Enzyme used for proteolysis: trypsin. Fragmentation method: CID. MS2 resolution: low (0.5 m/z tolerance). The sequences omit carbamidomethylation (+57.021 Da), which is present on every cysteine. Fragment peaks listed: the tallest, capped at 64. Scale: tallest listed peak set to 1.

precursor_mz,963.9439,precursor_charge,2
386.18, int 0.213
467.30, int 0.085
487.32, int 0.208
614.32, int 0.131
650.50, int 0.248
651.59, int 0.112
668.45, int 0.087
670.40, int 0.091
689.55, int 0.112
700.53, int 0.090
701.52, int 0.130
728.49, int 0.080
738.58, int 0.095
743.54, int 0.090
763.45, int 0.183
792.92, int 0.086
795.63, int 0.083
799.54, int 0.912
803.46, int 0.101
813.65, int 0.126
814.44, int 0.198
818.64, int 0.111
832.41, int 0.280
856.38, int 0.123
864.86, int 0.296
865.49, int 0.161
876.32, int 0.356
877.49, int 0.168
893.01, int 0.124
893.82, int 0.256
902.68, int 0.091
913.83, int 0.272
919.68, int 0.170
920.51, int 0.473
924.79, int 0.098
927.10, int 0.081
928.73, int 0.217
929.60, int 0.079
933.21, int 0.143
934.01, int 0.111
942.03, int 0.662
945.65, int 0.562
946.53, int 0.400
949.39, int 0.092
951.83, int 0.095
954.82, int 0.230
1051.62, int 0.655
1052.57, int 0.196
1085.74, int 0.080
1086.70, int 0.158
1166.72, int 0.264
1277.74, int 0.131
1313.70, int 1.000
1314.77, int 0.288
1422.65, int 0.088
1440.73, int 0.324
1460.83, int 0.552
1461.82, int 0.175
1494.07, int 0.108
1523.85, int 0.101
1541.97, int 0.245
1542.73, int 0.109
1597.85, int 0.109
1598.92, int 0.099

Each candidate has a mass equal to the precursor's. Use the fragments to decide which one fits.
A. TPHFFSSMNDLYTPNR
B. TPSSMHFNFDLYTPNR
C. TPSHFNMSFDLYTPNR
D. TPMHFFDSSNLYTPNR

D
b and y ions matched in the spectrum: 9 for A, 10 for B, 10 for C and 18 for D.

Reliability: 99%
Ion assignments:
386.18,y3
487.32,y4
650.50,y5
763.45,y6
1051.62,y9
1166.72,y10
1313.70,y11
1460.83,y12
1597.85,y13
799.54,y13 2+
913.83,y15 2+
467.30,b4
614.32,b5
876.32,b7
1277.74,b11
1440.73,b12
743.54,b6-H2O
1422.65,b12-H2O
1523.85,b13-H2O
651.59,y5 iso1
1052.57,y9 iso1
1314.77,y11 iso1
1461.82,y12 iso1
1598.92,y13 iso1